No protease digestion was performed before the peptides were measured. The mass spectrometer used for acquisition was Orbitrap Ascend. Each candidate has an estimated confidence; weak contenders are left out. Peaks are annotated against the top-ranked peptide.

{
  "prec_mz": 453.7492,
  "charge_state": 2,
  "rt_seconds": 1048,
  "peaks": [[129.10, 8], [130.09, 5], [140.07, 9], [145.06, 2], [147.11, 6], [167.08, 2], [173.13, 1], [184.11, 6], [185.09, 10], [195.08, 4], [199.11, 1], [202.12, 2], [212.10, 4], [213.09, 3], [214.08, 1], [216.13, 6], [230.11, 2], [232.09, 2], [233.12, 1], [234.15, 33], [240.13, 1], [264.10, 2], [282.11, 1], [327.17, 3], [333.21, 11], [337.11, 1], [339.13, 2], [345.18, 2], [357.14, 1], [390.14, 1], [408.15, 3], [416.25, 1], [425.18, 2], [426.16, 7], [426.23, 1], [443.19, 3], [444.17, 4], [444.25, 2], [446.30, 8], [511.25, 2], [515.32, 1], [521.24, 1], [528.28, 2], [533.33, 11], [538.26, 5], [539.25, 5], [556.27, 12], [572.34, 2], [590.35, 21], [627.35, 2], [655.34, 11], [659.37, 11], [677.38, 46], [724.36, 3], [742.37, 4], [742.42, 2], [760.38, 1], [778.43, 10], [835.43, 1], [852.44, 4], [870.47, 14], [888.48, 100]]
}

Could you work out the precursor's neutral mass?
905.484 Da, which is the difference m/z − 1.00728 multiplied by 2.

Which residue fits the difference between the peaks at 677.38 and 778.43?
The step is 101.05; threonine (T) has residue mass 101.05 and matches it.

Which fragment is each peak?
147.11: y1+ +K | 234.15: y2+ +S | 333.21: y3+ +V | 446.30: y4+ +L | 533.33: y5+ +S | 590.35: y6+ +G | 677.38: y7+ +S | 778.43: y8+ +T | 230.11: b2+ +QT | 760.38: b8+ | 129.10: y1-H2O+ | 130.09: y1-NH3+ | 216.13: y2-H2O+ | 515.32: y5-H2O+ | 572.34: y6-H2O+ | 659.37: y7-H2O+ | 212.10: b2-H2O+ | 213.09: b2-NH3+ | 357.14: b4-NH3+ | 443.19: b5-H2O+ | 444.17: b5-NH3+ | 556.27: b6-H2O+ | 655.34: b7-H2O+ | 742.37: b8-H2O+ | 202.12: a2+ | 145.06: internal SG | 214.08: internal SGS-H2O | 232.09: internal SGS | 345.18: internal SGSL

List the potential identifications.
  QTSGSLVSK	0.99

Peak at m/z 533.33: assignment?
That's y5+ at m/z 533.33, in other words the last 5 residues (SLVSK), charge 1+.

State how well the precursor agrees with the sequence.
Theoretical m/z = 453.7482, thus error = +2.2 ppm.